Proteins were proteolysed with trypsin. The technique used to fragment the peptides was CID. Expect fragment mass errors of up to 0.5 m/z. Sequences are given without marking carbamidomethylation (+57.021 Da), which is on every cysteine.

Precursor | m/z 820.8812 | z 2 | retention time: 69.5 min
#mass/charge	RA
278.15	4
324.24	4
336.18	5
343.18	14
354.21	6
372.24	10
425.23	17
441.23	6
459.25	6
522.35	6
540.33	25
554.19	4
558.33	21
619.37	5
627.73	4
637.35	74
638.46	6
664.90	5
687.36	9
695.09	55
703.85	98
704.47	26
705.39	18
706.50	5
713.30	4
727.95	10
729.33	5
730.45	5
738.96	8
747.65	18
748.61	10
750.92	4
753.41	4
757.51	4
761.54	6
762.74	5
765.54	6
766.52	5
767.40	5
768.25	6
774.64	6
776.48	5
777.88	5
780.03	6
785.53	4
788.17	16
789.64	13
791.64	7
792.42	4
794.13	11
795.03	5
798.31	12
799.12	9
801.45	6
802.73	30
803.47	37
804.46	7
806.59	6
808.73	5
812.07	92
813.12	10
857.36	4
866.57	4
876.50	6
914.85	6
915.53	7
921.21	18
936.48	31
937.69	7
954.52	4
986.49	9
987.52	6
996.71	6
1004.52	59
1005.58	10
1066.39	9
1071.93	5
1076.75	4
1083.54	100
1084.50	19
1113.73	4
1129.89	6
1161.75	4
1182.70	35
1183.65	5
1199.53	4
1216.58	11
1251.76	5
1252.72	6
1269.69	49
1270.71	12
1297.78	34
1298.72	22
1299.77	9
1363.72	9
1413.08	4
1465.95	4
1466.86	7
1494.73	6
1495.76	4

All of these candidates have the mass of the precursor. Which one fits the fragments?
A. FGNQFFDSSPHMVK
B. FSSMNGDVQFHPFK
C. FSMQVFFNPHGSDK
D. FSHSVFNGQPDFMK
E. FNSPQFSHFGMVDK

D, that is, FSHSVFNGQPDFMK. b and y ions matched to peaks: 3 for A, 6 for B, 4 for C, 20 for D and 3 for E.

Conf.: almost certain
Marked peaks:
m/z 1083.54: y9
m/z 703.85: y12++
m/z 812.07: prec-H2O++
m/z 637.35: y5
m/z 1004.52: b9
m/z 695.09: y12-H2O++
m/z 1269.69: y11
m/z 1182.70: y10
m/z 936.48: y8
m/z 540.33: y4 or b5-H2O
m/z 558.33: b5
m/z 747.65: y13++
m/z 705.39: b6
m/z 425.23: y3
m/z 1270.71: y11 iso1
m/z 1216.58: b11
m/z 1005.58: b9 iso1
m/z 372.24: b3
m/z 1363.72: b12
m/z 986.49: b9-H2O
m/z 687.36: b6-H2O
m/z 354.21: b3-H2O
m/z 459.25: b4
m/z 765.54: y6
m/z 1494.73: b13
m/z 441.23: b4-H2O
m/z 876.50: b8
m/z 638.46: y5 iso1
m/z 801.45: b7-H2O
m/z 1252.72: y11-NH3
m/z 522.35: y4-H2O
m/z 1183.65: y10 iso1
m/z 619.37: y5-H2O
m/z 706.50: b6 iso1
m/z 1495.76: b13 iso1
m/z 278.15: y2
m/z 1199.53: b11-NH3